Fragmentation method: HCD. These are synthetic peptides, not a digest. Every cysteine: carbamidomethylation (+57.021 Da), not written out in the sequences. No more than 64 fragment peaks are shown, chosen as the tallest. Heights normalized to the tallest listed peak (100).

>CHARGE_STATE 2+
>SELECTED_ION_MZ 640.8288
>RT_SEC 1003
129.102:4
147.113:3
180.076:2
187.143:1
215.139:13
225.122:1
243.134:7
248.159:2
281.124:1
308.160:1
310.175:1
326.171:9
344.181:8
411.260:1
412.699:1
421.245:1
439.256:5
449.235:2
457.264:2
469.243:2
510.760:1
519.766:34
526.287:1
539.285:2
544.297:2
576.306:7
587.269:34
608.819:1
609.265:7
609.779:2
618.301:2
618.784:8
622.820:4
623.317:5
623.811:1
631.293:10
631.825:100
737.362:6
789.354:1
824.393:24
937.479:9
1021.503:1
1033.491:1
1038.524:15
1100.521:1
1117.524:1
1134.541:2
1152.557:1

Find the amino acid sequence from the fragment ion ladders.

A precursor at m/z 640.8288 with charge 2+ means a neutral mass of 1279.643 Da.

Start at 19.018 (water plus a proton) and follow the y series from the C-terminus:
y1 147.113: +128.095 = K
y2 248.159: +101.046 = T
y4 449.235: +201.076 = a gap (could be N + S, in either order)
y5 609.265: +160.030 = C(+57.02)
y6 737.362: +128.097 = K
y7 824.393: +87.031 = S
y8 937.479: +113.086 = L/I
y9 1038.524: +101.045 = T
Last y ion to MH+: 242.13 = a gap (could be E + L/I, or K + N, in either order)

b ions, from the N-terminus, starting at a proton (1.007):
b2 243.134: +242.127 = a gap (could be E + L/I, or K + N, in either order)
b3 344.181: +101.047 = T
b4 457.264: +113.083 = L/I
b5 544.297: +87.033 = S
b ion 1033.491: +489.194 = an open gap
b ion 1134.541: +101.050 = T
Step from the final b ion to the whole peptide (MH+ - H2O): 128.10 = K

Sequence with mass gaps: [242.127 Da]TLSKC[201.076 Da]TK. L stands for leucine or isoleucine, which have the same mass.

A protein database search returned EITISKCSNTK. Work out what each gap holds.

242.127: EI, 242.127 by calculation
201.076: SN, 201.075 by calculation
The whole peptide comes to 1279.644 Da, against 1279.643 measured.

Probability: 99%
Matched peaks: 147.113: y1, 248.159: y2, 449.235: y4, 609.265: y5, 737.362: y6, 824.393: y7, 412.699: y7^2+, 937.479: y8, 469.243: y8^2+, 1038.524: y9, 519.766: y9^2+, 576.306: y10^2+, 243.134: b2, 344.181: b3, 457.264: b4, 544.297: b5, 1033.491: b9, 1134.541: b10, 129.102: y1-H2O, 1021.503: y9-NH3, 510.760: y9-H2O^2+, 225.122: b2-H2O, 326.171: b3-H2O, 439.256: b4-H2O, 526.287: b5-H2O, 1117.524: b10-NH3, 215.139: a2, 631.825: p-H2O^2+